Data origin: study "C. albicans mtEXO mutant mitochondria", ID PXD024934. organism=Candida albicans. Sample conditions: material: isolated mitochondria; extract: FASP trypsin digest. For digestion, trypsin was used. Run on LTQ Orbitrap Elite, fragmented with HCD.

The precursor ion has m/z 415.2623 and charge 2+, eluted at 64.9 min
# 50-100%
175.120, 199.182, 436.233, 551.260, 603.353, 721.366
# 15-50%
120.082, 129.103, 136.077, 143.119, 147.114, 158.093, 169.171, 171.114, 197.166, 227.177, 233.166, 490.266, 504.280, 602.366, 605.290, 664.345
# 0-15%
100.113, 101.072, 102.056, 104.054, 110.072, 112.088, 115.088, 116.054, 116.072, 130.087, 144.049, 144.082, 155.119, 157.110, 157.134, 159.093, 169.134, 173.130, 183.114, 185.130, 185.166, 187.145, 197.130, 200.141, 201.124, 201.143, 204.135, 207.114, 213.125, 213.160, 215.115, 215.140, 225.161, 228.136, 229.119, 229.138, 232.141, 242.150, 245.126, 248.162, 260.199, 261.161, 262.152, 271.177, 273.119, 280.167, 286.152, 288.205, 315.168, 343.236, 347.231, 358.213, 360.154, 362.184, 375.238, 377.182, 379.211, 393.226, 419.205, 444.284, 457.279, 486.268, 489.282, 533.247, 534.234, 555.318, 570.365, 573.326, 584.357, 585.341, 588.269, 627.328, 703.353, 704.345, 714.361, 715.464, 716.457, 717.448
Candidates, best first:
  LLVELSR (0.95)
Formula: C37H68N10O11
Theoretical neutral mass: 828.5069 Da
Precursor mass error: +3.8 ppm
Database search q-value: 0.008
Protein's organism: Candida albicans
Precursor neutral mass: 828.510 Da
Residues the ladder does not order: none
Identified fragments:
m/z 199.182: a2
m/z 603.353: y5
m/z 175.120: y1
m/z 227.177: b2
m/z 504.280: y4
m/z 158.093: y1-NH3
m/z 375.238: y3
m/z 112.088: imm R-NH3
m/z 245.126: y2-NH3
m/z 585.341: y5-H2O
m/z 102.056: imm E
m/z 358.213: y3-NH3
m/z 262.152: y2
m/z 486.268: y4-H2O
m/z 157.110: y1-H2O